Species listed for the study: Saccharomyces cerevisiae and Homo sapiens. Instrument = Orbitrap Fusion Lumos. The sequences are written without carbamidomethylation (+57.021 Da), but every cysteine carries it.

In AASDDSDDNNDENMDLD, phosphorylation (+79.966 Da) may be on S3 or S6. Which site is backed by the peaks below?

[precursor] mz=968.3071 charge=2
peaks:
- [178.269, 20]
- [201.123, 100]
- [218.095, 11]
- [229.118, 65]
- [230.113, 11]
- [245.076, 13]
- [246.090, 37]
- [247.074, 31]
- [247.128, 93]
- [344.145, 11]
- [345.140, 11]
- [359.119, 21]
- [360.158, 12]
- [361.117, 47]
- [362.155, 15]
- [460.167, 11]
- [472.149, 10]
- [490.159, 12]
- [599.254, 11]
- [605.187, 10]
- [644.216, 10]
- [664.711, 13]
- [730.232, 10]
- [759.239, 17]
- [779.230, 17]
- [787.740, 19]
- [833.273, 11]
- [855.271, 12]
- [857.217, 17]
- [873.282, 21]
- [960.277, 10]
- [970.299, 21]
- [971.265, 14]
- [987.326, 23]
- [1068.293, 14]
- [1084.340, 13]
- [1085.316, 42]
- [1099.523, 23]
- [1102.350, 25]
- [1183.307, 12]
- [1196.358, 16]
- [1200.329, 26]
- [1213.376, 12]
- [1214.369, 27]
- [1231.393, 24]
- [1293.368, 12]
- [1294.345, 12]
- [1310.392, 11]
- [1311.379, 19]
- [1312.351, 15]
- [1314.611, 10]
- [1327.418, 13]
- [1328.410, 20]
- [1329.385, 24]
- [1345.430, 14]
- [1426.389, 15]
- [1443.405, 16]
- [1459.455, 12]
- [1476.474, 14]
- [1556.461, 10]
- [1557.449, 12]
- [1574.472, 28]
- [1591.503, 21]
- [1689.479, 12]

A modification at S6 accounts for b3 at 230.113, b4 at 345.140 and b5 at 460.167, whereas one at S3 does not. S6 is the site: AASDDS(ph)DDNNDENMDLD.

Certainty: 99%
Peak identities:
mz,ion
218.095,int NM-CO
229.118,y2-H2O
230.113,b3
245.076,int DE
246.090,int NM
247.074,int MD
247.128,y2
344.145,y3-H2O
345.140,b4
359.119,int NDE
360.158,int MDL
361.117,int NMD
362.155,y3
460.167,b5
490.159,int DENM
644.216,b7-H3PO4
759.239,b8-H3PO4
857.217,b8
873.282,b9-H3PO4
971.265,b9
987.326,b10-H3PO4
1068.293,b10-NH3
1085.316,b10
1102.350,b11-H3PO4
1183.307,b11-NH3
1200.329,b11
1231.393,b12-H3PO4
1311.379,b12-H2O
1312.351,b12-NH3
1329.385,b12
1345.430,b13-H3PO4
1426.389,b13-NH3
1443.405,b13
1556.461,b14-H2O
1557.449,b14-NH3
1574.472,b14
1689.479,b15